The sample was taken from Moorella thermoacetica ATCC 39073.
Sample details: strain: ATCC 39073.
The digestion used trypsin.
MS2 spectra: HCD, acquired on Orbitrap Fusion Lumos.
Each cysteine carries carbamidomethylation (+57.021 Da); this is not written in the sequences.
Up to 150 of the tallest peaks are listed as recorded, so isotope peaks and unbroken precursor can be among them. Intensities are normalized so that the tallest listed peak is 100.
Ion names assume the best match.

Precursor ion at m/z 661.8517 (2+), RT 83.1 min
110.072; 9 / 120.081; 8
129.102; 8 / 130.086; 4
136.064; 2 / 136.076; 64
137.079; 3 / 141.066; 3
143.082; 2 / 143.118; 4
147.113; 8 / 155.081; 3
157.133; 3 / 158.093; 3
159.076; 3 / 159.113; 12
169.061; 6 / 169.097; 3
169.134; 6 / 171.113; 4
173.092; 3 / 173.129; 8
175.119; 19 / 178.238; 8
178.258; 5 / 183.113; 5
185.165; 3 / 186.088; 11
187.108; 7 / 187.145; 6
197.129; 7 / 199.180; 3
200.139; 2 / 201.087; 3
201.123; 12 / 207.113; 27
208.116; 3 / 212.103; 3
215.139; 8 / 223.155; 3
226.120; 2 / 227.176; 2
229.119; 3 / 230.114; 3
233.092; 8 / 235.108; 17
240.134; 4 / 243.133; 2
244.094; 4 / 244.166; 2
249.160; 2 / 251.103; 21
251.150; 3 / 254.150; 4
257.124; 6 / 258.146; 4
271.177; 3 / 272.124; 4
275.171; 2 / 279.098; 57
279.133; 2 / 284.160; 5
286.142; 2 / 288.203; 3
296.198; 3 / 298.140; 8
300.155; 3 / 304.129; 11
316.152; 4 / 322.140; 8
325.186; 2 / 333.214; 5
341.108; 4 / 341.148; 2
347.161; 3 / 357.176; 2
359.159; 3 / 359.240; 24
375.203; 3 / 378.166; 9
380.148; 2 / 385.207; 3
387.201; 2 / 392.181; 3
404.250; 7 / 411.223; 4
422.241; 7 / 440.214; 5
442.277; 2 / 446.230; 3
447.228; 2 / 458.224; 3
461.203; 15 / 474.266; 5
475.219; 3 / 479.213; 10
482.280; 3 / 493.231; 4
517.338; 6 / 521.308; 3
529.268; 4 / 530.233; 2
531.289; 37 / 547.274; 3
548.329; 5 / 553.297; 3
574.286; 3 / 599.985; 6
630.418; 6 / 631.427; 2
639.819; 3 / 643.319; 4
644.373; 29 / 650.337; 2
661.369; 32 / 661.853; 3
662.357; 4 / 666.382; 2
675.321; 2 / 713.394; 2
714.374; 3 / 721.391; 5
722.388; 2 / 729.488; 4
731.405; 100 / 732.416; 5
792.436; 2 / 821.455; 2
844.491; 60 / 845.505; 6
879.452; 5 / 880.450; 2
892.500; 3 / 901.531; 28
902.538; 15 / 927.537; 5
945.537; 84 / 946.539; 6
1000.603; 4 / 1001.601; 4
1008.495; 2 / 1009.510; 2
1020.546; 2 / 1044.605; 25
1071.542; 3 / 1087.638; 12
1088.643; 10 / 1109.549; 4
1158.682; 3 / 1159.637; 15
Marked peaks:
175.119 → y1
288.203 → y2
359.240 → y3
474.266 → y4
531.289 → y5
644.373 → y6
731.405 → y7
844.491 → y8
945.537 → y9
1044.605 → y10
1159.637 → y11
279.098 → b2
378.166 → b3
479.213 → b4
158.093 → y1-NH3
271.177 → y2-NH3
713.394 → y7-H2O
714.374 → y7-NH3
461.203 → b4-H2O
574.286 → b5-H2O
251.103 → a2
661.853 → precursor^2+
143.118 → int LG-CO
171.113 → int LG
173.129 → int VT-CO
183.113 → int VT-H2O
187.145 → int TL-CO
197.129 → int TL-H2O
201.123 → int VT
215.139 → int TL
240.134 → int SLG-H2O
244.094 → int GDA
258.146 → int SLG
286.142 → int LGD
298.140 → int DVT-H2O
300.155 → int DAI
316.152 → int DVT
357.176 → int LGDA
136.076 → imm(Y)
137.079 → imm(Y) 13C
662.357 → precursor^2+ 13C
946.539 → y9 13C
Suggested sequence: YDVTLSLGDAIR (99%)
Mods: none
Monoisotopic mass: 1321.6878 Da
Error: +0.8 ppm
Explained intensity: 56%
Backbone bonds with an ion: 11 of 11
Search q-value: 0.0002
Residues whose order the peaks leave open: none